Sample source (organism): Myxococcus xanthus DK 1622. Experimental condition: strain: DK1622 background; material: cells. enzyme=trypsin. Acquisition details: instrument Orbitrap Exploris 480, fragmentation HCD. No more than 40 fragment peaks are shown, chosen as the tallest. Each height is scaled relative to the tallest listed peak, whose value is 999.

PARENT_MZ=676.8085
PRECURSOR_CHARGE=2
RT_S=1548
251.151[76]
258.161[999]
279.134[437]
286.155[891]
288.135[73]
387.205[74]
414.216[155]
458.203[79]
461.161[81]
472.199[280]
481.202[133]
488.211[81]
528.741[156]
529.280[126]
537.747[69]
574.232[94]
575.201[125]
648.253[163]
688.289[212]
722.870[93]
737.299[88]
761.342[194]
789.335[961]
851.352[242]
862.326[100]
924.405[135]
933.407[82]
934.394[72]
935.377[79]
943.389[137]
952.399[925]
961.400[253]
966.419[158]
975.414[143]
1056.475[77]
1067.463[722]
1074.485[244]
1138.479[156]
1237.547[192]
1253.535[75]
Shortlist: {"VWTNC[+57.0215]YHIYP": "confident"}
PTMs: carbamidomethylation on C5
Calculated monoisotopic mass: 1351.6019 Da
Precursor error: +0.4 ppm
Share of listed intensity explained: 60%
Bonds covered: 7 of 9
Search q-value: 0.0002
Protein's organism: Myxococcus xanthus
Peak identities:
| m/z | ion |
|---|---|
| 251.151 | internal-HI |
| 258.161 | a2 |
| 279.134 | y2 |
| 286.155 | b2 |
| 288.135 | internal-WT |
| 387.205 | b3 |
| 414.216 | internal-YHI |
| 461.161 | internal-C[+57.0215]YH |
| 472.199 | b7-H2O++ |
| 481.202 | b7++ |
| 528.741 | b8-H2O++ |
| 529.280 | y4 |
| 537.747 | b8++ |
| 575.201 | internal-NC[+57.0215]YH |
| 933.407 | a7 |
| 943.389 | b7-H2O |
| 961.400 | b7 |
| 966.419 | y7 |
| 1056.475 | b8-H2O |
| 1067.463 | y8 |
| 1074.485 | b8 |
| 1237.547 | b9 |
| 1253.535 | y9 |